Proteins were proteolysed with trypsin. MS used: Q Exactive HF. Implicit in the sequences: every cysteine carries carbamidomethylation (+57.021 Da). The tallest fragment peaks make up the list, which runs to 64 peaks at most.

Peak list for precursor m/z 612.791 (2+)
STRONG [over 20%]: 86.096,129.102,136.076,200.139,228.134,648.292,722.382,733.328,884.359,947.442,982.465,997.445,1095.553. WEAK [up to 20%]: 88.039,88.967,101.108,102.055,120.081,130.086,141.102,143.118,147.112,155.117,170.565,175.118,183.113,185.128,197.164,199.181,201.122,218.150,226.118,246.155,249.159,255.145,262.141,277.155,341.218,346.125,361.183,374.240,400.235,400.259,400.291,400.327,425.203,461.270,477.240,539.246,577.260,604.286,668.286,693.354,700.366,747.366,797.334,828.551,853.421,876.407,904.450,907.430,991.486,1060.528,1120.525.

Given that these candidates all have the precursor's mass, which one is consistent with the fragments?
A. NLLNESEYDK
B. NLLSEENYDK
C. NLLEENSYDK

B, which is NLLSEENYDK. Per candidate, the matched b and y ions number 7 for A, 10 for B and 7 for C.

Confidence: confident
Assignments: 86.10 -> immonium L/I; 88.04 -> immonium D; 101.11 -> immonium K; 102.06 -> immonium E; 129.10 -> y1-H2O; 130.09 -> y1-NH3; 136.08 -> immonium Y; 147.11 -> y1; 183.11 -> int(LS-H2O); 200.14 -> a2; 201.12 -> int(LS); 228.13 -> b2; 262.14 -> y2; 341.22 -> b3; 346.13 -> int(SEE); 425.20 -> y3; 539.25 -> y4; 668.29 -> y5; 797.33 -> y6; 884.36 -> y7; 997.45 -> y8
Probable second peptide in the scan: KLEMGGFSGVAK, 2+, precursor 612.32. Ions: 218.15 -> y2; 374.24 -> y4; 461.27 -> y5; 722.38 -> y8; 853.42 -> y9; 907.43 -> b9; 982.47 -> y10; 1095.55 -> y11